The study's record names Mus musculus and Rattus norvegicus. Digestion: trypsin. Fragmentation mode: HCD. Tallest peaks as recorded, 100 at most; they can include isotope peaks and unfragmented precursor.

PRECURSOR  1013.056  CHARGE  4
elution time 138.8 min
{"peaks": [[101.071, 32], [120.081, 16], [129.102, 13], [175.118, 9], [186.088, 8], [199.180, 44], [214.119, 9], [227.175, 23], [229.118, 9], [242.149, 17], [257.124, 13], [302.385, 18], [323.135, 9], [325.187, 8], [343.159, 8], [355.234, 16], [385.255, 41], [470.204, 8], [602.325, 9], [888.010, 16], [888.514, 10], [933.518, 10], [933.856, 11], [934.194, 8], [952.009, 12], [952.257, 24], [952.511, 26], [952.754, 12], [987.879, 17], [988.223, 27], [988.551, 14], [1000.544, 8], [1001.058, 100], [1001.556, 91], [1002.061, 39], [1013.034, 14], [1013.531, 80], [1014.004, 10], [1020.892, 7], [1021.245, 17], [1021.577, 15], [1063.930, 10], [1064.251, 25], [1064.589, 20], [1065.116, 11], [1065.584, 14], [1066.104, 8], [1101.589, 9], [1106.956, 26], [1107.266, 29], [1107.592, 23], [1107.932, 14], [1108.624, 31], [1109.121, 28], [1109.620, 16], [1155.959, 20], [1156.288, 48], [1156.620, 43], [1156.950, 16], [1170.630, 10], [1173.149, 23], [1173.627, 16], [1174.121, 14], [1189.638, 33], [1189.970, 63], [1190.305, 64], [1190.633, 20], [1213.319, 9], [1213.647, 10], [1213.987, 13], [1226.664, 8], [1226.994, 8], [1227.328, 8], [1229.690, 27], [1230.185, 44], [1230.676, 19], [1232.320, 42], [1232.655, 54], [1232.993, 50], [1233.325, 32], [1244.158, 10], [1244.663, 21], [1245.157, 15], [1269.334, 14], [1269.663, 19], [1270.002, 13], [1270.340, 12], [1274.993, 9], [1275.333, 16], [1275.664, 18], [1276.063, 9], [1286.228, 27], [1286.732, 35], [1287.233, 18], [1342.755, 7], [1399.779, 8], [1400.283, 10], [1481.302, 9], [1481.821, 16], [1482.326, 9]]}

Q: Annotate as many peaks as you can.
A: {"1001.058": "y18^2", "1001.556": "y18^2 isotope", "1190.305": "y31^3 2nd isotope", "1189.970": "y31^3 isotope", "1232.655": "y33^3 isotope", "1232.993": "y33^3 2nd isotope", "1156.288": "y30^3 isotope", "199.180": "a2", "1230.185": "y22^2 isotope", "1156.620": "y30^3 2nd isotope", "1232.320": "y33^3", "385.255": "y3", "1002.061": "y18^2 2nd isotope", "1286.732": "y23^2 isotope", "1189.638": "y31^3", "101.071": "imm(Q)", "1233.325": "y33^3 3rd isotope", "1108.624": "y20^2", "1109.121": "y20^2 isotope", "988.223": "y26^3 isotope", "1229.690": "y22^2", "1286.228": "y23^2", "1106.956": "y29^3", "952.511": "y17^2", "1064.251": "y28^3 isotope", "227.175": "b2", "1173.149": "y21^2", "1064.589": "y28^3 2nd isotope", "1155.959": "y30^3", "1190.633": "y31^3 3rd isotope", "1230.676": "y22^2 2nd isotope", "1287.233": "y23^2 2nd isotope", "1275.664": "y34^3 2nd isotope", "242.149": "int. LQ", "987.879": "y26^3", "120.081": "imm(F)", "888.010": "y16^2", "1481.821": "y26^2 isotope", "355.234": "b3", "1156.950": "y30^3 3rd isotope", "1109.620": "y20^2 2nd isotope", "1275.333": "y34^3 isotope", "988.551": "y26^3 2nd isotope", "1213.987": "y32^3 2nd isotope", "257.124": "int. QGA", "933.856": "y25^3 isotope", "1065.116": "y19^2", "888.514": "y16^2 isotope", "1400.283": "y25^2 isotope", "933.518": "y25^3", "1063.930": "y28^3", "1213.647": "y32^3 isotope", "1213.319": "y32^3", "229.118": "int. EV", "1274.993": "y34^3", "1481.302": "y26^2", "1482.326": "y26^2 2nd isotope", "175.118": "y1", "1399.779": "y25^2", "325.187": "int. PQV", "186.088": "int. QG", "934.194": "y25^3 2nd isotope", "1342.755": "y24^2", "1020.892": "y27^3"}

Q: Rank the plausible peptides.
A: LLQGATFEEVYNIILESKPEPQVELVVSRPIGDIPR
Match probability: 99%
Alternatives: n/a

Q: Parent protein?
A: Regulating synaptic membrane exocytosis protein 2 (Rims2, Q9EQZ7, Mus musculus), residues 735 to 770.

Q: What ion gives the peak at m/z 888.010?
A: What appears at m/z 888.010 is y16^2, namely the last 16 residues (PQVELVVSRPIGDIPR), charge 2+.

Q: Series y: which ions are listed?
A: y1, y3, y16, y17, y18, y19, y20, y21, y22, y23, y24, y25, y26, y27, y28, y29, y30, y31, y32, y33 and y34.

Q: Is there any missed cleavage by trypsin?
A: No, none.